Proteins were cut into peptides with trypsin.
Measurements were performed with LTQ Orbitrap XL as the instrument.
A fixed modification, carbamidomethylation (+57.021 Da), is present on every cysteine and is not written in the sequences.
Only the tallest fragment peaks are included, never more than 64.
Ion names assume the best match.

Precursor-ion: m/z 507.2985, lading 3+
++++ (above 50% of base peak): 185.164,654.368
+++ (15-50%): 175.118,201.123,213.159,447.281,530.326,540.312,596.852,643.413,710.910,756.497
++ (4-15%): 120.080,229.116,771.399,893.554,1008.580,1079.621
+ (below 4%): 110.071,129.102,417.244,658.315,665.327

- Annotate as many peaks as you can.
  {"175.12": "y_1 +R", "417.24": "y_3 +IE", "530.33": "y_4 +L", "643.41": "y_5 +L", "756.50": "y_6 +L", "893.55": "y_7 +H", "447.28": "y_7 2+", "1008.58": "y_8 +D", "1079.62": "y_9 +A", "540.31": "y_9 2+", "596.85": "y_10 2+ +I", "654.37": "y_11 2+ +D", "710.91": "y_12 2+ +L", "213.16": "b_2 +VL", "185.16": "a_2", "201.12": "int. LD-CO", "229.12": "int. LD", "110.07": "Imm-H"}

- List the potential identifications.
  VLDIADHLLLIER 0.99

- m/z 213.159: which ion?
  m/z: 213.159 | Ion: b_2 | Description: the first 2 residues (VL), charge 1+

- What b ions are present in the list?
  b2.

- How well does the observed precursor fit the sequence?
  The theoretical value, m/z 507.2996, yields a relative error of -2.2 ppm.